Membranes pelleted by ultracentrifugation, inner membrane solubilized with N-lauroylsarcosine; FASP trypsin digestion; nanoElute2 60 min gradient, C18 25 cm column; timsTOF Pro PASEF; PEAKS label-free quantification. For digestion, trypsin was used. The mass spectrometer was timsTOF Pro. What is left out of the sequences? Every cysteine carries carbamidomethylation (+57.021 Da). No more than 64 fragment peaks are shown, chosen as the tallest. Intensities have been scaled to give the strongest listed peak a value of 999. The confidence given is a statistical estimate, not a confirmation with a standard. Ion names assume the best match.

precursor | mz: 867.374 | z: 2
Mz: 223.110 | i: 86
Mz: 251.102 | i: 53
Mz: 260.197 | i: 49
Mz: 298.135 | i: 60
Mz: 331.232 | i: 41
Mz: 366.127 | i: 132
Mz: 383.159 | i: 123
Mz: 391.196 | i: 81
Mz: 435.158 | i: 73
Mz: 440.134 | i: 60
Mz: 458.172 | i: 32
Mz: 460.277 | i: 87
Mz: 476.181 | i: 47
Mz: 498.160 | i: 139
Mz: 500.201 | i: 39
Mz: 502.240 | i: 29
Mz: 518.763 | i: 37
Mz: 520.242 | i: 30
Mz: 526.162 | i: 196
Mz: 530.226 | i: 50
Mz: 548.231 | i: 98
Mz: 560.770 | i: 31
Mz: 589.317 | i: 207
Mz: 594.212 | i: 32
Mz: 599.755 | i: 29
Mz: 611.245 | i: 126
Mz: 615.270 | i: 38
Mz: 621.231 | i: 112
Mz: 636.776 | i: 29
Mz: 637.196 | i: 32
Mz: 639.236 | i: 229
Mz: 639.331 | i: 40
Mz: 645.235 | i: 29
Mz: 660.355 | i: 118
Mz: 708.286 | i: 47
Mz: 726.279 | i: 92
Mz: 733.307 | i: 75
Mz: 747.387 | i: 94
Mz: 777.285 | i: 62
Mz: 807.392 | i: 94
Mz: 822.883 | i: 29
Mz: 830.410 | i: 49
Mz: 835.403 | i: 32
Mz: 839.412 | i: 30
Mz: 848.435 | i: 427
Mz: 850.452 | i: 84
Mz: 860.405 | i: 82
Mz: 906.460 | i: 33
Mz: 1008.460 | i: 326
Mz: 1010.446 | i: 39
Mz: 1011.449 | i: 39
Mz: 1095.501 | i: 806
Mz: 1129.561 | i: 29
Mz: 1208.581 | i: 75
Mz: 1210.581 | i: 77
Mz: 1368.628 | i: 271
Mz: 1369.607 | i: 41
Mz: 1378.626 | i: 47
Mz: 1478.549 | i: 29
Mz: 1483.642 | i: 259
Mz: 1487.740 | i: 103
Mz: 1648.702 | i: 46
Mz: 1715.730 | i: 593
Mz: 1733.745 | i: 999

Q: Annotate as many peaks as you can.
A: y2 +LK = 260.197, y3 +A = 331.232, y4 +E = 460.277, y5 +E = 589.317, y6 +A = 660.355, y7 +S = 747.387, y8 +T = 848.435, y9 +C = 1008.460, y10 +S = 1095.501, y11 +L = 1208.581, y12 +C = 1368.628, y13 +D = 1483.642, b2 +SY = 251.102, b3 +D = 366.127, b4 +C = 526.162, b5 +L = 639.236, b6 +S = 726.279, y13-H2O^2 = 733.307, b5-H2O = 621.231, a2 = 223.110, a5 = 611.245, int DCLS = 476.181

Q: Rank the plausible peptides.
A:
* SYDCLSCTSAEEALK, probability 0.99

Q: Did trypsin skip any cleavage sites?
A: No, none.